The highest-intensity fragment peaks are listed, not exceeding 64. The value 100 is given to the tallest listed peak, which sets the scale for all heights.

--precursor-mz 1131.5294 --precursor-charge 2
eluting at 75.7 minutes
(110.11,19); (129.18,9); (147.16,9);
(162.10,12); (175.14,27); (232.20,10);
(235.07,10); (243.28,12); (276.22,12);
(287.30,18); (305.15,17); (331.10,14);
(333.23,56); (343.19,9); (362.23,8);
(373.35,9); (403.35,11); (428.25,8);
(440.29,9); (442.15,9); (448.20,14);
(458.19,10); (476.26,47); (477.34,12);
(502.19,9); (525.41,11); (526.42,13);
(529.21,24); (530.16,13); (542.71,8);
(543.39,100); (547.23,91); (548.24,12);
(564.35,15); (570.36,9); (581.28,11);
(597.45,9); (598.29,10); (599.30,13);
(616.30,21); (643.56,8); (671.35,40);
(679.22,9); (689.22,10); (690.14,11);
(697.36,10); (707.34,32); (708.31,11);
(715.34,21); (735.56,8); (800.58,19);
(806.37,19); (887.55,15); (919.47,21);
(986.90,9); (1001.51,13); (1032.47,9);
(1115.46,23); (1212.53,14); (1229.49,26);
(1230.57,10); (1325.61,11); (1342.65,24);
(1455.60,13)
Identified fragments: 175.14 (y1), 276.22 (y2), 333.23 (y3), 543.39 (y5), 671.35 (y6), 800.58 (y7), 887.55 (y8), 1001.51 (y9), 1115.46 (y10), 1229.49 (y11), 1342.65 (y12), 1455.60 (y13), 428.25 (y4-H2O), 525.41 (y5-H2O), 1212.53 (y11-NH3), 1325.61 (y12-NH3), 690.14 (b6-H2O), 1230.57 (y11 13C)
Putative peptide: (carb)-FDGNAC(cam)VILNNNSEQPIGTR, probability 75%; alternatively something unlisted, probability 25%
Measured neutral mass: 2261.044 Da

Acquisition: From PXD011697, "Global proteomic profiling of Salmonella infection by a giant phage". The origin of the sample is Salmonella phage SPN3US. The sample: material: cells; medium: M9CA medium with glucose. Protease used: trypsin. These spectra were measured on Orbitrap Fusion Lumos. Fragment m/z values are accurate only to about 0.5.